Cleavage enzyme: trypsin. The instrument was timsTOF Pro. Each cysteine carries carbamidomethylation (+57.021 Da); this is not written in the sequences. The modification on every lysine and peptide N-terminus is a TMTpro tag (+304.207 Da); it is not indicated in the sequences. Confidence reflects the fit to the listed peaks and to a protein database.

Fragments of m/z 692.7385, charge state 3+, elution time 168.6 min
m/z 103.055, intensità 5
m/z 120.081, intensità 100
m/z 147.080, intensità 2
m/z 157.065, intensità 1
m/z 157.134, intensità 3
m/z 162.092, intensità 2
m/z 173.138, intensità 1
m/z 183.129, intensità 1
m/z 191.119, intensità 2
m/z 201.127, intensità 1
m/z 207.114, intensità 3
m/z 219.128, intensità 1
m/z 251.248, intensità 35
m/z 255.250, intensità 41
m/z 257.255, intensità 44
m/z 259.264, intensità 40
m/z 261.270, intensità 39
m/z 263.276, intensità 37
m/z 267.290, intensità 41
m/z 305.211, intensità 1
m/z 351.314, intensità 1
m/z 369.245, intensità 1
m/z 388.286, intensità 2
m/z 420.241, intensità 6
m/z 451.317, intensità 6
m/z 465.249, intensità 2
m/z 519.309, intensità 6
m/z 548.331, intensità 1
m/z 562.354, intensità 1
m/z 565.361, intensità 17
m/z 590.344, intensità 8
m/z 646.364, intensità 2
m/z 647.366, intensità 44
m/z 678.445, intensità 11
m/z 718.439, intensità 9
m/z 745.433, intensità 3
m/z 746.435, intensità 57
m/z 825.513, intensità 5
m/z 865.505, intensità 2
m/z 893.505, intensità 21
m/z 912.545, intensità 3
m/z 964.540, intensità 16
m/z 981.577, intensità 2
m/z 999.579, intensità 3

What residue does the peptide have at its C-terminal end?
K, lysine.

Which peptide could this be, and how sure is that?
#1 DVAGVFALSSFLNK, probability 0.99

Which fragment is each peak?
120.081 (imm. F); 305.211 (tag ion); 420.241 (b1); 451.317 (y1); 519.309 (b2); 548.331 (y2-NH3); 562.354 (a3); 565.361 (y2); 590.344 (b3); 647.366 (b4); 678.445 (y3); 718.439 (a5); 746.435 (b5); 825.513 (y4); 865.505 (a6); 893.505 (b6); 912.545 (y5); 964.540 (b7); 999.579 (y6)

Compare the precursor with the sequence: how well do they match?
From the calculated m/z, 692.7377, an error of +1.2 ppm follows.

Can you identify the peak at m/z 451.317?
m/z 451.317 is labelled y1, which refers to the last residue (K), charge 1+.

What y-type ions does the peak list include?
y1, y2, y3, y4, y5 and y6.